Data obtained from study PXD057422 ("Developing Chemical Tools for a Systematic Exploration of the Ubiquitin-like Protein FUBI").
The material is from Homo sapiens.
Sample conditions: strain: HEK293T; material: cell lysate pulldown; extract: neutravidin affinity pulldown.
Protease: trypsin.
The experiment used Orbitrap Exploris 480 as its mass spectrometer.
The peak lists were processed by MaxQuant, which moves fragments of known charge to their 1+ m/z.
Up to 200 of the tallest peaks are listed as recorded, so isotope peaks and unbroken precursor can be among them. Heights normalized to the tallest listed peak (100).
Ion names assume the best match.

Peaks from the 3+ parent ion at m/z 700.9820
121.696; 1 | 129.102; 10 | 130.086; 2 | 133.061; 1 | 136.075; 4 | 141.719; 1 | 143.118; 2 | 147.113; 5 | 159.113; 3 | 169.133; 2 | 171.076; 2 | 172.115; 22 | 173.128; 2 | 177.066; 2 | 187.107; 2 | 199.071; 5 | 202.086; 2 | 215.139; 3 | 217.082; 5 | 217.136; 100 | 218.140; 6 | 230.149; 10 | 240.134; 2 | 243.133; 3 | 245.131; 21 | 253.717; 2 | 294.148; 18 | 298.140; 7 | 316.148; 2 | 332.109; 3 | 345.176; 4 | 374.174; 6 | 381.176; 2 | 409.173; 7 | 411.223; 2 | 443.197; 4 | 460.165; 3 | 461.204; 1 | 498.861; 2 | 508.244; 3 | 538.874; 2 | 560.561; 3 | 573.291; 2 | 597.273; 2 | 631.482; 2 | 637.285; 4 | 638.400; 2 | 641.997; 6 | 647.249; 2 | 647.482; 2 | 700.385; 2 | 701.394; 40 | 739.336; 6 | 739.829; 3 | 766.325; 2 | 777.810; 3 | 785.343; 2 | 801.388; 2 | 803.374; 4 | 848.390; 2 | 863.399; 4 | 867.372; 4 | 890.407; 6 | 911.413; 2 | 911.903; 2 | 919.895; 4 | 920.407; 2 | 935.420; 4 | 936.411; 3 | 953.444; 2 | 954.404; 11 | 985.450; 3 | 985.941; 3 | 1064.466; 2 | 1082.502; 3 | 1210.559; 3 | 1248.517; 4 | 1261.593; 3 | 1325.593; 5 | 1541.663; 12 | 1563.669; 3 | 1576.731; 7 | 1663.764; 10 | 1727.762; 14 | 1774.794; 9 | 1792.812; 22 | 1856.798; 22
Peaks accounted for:
a2: 217.136
y16-CH4SO: 1792.812
y16: 1856.798
b2: 245.131
y2: 294.148
y15: 1727.762
y13: 1541.663
y8: 954.404
y1-H2O: 129.102
y2-CH4SO: 230.149
y15-CH4SO: 1663.764
int. ESV-H2O: 298.140
y14-CH4SO: 1576.731
y3: 409.173
y8-CH4SO: 890.407
a2 isotope: 218.140
b3: 374.174
y1: 147.113
int. ES-H2O: 199.071
y11: 1325.593
int. ES: 217.082
y3-CH4SO: 345.176
b4-H2O: 443.197
y5: 637.285
y7: 867.372
y7-CH4SO: 803.374
y16-H2O 2+: 919.895
y17 2+: 985.450
int. SV-CO: 159.113
int. IE-CO: 215.139
int. IE: 243.133
y11-CH4SO: 1261.593
int. TDN(deam)Q: 460.165
y9: 1082.502
y4: 508.244
int. TDN(deam): 332.109
y10: 1210.559
y1-NH3: 130.086
y10-NH3 2+: 597.273
int. ESV: 316.148
y17-CH4SO 2+: 953.444
y6: 766.325
y5-CH4SO: 573.291
int. SV: 187.107
b4: 461.204
Plausible peptides:
#1 MIESVTDN(deam)QKSTEEVDM(ox)K 0.95
#2 MIESVTDNQ(deam)KSTEEVDM(ox)K 0.05
Elemental formula: C84H141N21O37S2; Monoisotopic mass: 2099.9239 Da; Protein: Ubiquitin carboxyl-terminal hydrolase 16 (USP16, Q9Y5T5); Position in protein: 521-538; Organism: Homo sapiens; Residues the ladder does not order: T6-D7